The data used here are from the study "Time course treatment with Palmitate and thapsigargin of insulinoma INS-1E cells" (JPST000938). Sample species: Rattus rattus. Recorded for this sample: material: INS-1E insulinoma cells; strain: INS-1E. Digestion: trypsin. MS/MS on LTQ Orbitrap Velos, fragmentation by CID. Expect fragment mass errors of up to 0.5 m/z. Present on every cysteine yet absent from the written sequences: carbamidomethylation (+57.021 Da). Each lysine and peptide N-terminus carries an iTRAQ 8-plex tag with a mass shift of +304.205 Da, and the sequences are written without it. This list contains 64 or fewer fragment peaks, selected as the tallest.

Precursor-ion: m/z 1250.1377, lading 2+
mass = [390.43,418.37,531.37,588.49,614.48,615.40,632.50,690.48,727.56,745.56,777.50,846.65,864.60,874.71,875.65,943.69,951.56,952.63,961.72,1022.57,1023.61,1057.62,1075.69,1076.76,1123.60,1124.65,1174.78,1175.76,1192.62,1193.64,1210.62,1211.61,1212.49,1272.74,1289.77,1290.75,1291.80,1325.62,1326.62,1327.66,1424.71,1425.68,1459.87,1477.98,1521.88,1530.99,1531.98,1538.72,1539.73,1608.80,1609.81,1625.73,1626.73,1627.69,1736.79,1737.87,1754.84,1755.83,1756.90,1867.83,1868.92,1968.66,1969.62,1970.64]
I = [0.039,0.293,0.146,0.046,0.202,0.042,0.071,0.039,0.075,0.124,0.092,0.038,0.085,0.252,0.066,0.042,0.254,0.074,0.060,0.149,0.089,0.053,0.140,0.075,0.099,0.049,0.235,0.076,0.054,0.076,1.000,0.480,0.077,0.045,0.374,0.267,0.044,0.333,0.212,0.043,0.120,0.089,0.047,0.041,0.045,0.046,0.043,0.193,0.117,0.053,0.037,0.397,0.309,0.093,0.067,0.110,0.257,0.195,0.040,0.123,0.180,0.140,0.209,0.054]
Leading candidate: ILTLESNVDSTASSSCQINR
Assignment confidence: very high
Formula: C95[13C]7H175N30[15N]O39S; Theoretical neutral mass: 2498.2589 Da; Precursor mass error: +0.8 ppm; Explained intensity: 89%; Cleavages seen: 15 of 19; Source protein: Striatin (Strn, P70483)
Fragment ions: 390.43: a1 | 418.37: b1 | 531.37: b2 | 614.48: b3-H2O | 615.40: b3-H2O iso1 | 632.50: b3 | 690.48: y5 | 727.56: b4-H2O | 745.56: b4 | 777.50: y6 | 846.65: a5 | 864.60: y7 | 874.71: b5 | 875.65: b5 iso1 | 943.69: b6-H2O | 951.56: y8 | 952.63: y8 iso1 | 961.72: b6 | 1022.57: y9 | 1023.61: y9 iso1 | 1057.62: b7-H2O | 1075.69: b7 | 1076.76: b7 iso1 | 1123.60: y10 | 1124.65: y10 iso1 | 1174.78: b8 | 1175.76: b8 iso1 | 1192.62: y11-H2O | 1193.64: y11-NH3 | 1210.62: y11 | 1211.61: y11 iso1 | 1272.74: b9-NH3 | 1289.77: b9 | 1290.75: b9 iso1 | 1325.62: y12 | 1326.62: y12 iso1 | 1424.71: y13 | 1425.68: y13 iso1 | 1459.87: b11-H2O | 1477.98: b11 | 1530.99: b12-H2O | 1538.72: y14 | 1539.73: y14 iso1 | 1608.80: y15-NH3 | 1609.81: y15-NH3 iso1 | 1625.73: y15 | 1626.73: y15 iso1 | 1736.79: y16-H2O | 1737.87: y16-NH3 | 1754.84: y16 | 1755.83: y16 iso1 | 1867.83: y17